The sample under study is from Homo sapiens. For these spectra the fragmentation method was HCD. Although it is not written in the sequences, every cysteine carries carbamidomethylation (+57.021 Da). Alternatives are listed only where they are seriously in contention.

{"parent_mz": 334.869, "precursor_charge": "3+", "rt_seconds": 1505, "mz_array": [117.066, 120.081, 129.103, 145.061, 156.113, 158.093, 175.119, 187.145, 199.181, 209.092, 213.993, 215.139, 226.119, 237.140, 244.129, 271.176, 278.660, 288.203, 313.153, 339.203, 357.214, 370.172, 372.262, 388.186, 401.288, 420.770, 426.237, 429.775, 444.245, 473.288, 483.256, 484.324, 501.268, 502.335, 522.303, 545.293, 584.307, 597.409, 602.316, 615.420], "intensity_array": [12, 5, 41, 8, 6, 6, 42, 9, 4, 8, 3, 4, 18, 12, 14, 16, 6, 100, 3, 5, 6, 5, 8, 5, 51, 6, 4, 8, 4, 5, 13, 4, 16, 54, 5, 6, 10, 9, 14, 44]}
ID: GSDKLTILR, probability 99%
Modified residues: none
Chemical formula: C43H79N13O14
Measured neutral mass: 1001.585 Da
Residues whose order the peaks leave open: none
Peak labels:
117.066 a2
145.061 b2
158.093 y1-NH3
175.119 y1
187.145 int(LT-CO)
215.139 int(LT)
244.129 int(DK)
271.176 y2-NH3
288.203 y2
357.214 int(DKL)
370.172 b4-H2O
372.262 y6^2
388.186 b4
401.288 y3
420.770 y7-H2O^2
429.775 y7^2
444.245 int(SDKL)
473.288 y8^2
483.256 b5-H2O
484.324 y4-H2O
501.268 b5
502.335 y4
584.307 b6-H2O
597.409 y5-H2O
602.316 b6
615.420 y5